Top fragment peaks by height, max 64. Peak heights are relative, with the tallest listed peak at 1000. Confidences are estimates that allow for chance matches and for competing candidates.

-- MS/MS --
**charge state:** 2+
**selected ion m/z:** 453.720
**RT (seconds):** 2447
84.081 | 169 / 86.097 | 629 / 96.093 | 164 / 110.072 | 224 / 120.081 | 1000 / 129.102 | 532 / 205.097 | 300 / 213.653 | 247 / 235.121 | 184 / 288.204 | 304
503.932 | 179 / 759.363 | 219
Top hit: FGSPDDLR
Confidence: probable, 90%
Lower-ranked matches: none close
Modifications: none | Elemental formula: C39H59N11O14 | Monoisotopic mass: 905.4243 Da | Explained intensity: 59% | Observed mass: 905.425 Da
Peak labels: imm(L/I) 86.097; imm(F) 120.081; b2 205.097; y2 288.204; y7 759.363

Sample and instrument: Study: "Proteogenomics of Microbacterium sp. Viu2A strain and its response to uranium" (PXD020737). Taxonomy: Microbacterium sp. Proteins separated briefly by SDS-PAGE, excised as polyacrylamide bands, trypsin-digested; peptides analysed by nanoLC-MS/MS on a Q Exactive HF with a 180-min gradient. Sample details: strain: Viu2A. The protein sample was treated with trypsin for digestion. Source instrument: Q Exactive HF.